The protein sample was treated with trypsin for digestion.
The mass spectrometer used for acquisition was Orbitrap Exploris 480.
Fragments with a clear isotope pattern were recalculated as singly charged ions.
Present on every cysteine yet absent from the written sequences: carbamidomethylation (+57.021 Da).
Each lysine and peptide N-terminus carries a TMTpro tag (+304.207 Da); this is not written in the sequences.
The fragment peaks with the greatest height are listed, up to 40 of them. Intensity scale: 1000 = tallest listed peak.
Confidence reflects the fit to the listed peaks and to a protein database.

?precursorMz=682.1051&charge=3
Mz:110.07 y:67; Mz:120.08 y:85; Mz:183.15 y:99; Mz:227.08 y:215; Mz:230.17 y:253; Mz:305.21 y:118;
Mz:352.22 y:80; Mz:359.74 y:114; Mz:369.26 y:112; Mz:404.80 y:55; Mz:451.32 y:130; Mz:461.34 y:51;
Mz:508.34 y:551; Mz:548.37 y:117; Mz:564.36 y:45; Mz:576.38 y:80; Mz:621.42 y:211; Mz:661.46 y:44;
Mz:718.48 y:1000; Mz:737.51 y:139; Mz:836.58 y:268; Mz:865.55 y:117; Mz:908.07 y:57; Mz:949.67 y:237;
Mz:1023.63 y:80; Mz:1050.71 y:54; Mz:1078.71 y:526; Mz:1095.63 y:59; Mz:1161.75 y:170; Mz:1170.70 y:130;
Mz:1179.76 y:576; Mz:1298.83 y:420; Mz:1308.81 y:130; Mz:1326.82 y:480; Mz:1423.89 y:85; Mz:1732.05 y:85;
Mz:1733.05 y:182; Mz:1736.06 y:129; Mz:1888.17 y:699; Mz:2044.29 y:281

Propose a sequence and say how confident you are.
KVLETFPIGK (0.99)

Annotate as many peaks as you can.
| m/z | ion |
|---|---|
| 120.08 | immonium F |
| 305.21 | whole tag |
| 359.74 | y4 2+ |
| 369.26 | b1 2+ |
| 451.32 | y1 |
| 508.34 | y2 |
| 621.42 | y3 |
| 718.48 | y4 |
| 737.51 | b1 |
| 836.58 | b2 |
| 865.55 | y5 |
| 949.67 | b3 |
| 1050.71 | a4 |
| 1078.71 | b4 |
| 1095.63 | y7 |
| 1161.75 | b5-H2O |
| 1179.76 | b5 |
| 1298.83 | a6 |
| 1308.81 | b6-H2O |
| 1326.82 | b6 |
| 1423.89 | b7 |
| 2044.29 | prec |

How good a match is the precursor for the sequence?
The calculated m/z is 682.1044, so the error is +1.0 ppm.

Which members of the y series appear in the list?
y1, y2, y3, y4, y5 and y7.

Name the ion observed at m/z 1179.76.
The signal at m/z 1179.76 is annotated b5: the first 5 residues (KVLET), charge 1+.

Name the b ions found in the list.
b1, b2, b3, b4, b5, b6 and b7.